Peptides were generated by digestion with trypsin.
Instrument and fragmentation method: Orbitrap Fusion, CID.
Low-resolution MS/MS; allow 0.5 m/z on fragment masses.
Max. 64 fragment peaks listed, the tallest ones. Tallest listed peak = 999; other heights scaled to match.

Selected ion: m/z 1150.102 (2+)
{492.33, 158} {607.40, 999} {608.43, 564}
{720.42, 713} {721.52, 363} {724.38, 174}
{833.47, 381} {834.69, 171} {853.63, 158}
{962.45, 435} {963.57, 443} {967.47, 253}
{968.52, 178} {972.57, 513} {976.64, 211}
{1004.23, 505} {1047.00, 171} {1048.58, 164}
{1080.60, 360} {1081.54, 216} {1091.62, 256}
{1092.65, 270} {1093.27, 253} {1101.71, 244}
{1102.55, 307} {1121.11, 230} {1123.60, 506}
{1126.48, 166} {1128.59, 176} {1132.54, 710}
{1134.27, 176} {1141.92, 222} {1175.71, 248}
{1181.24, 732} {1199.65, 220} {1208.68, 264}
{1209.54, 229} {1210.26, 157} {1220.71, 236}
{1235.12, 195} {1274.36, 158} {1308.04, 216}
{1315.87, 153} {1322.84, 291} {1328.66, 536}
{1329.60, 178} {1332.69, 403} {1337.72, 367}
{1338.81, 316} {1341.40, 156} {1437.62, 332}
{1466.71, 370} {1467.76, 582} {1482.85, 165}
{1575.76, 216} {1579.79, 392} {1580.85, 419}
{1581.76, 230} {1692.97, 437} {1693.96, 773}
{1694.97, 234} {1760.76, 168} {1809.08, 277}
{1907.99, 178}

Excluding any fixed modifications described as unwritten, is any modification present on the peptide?
Yes, it bears a TMT 6/10/11-plex tag on the N-terminus.

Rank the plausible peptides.
(tmt)-YVDLIEEQLNEALTTYR - 99%

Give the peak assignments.
b3 607.40
b4 720.42
y14 1692.97
b6 962.45
y13 iso1 1580.85
b9 1332.69
y13 1579.79
b5 833.47
y12 1466.71
y11 1337.72
b4 iso1 721.52
y9 1080.60
y11 iso1 1338.81
y10 1208.68
b7 1091.62
y8 967.47
y10 iso1 1209.54
b11 1575.76
y9 iso1 1081.54
y8 iso1 968.52
y6 724.38
b2 492.33
y7 853.63

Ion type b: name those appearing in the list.
b2, b3, b4, b5, b6, b7, b9 and b11.

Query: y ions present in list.
y6, y7, y8, y9, y10, y11, y12, y13 and y14.

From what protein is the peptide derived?
Rapamycin-insensitive companion of mTOR (RICTOR, Q6R327), residues 839 to 855.

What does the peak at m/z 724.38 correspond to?
For m/z 724.38, the assignment is y6: the last 6 residues (ALTTYR), charge 1+.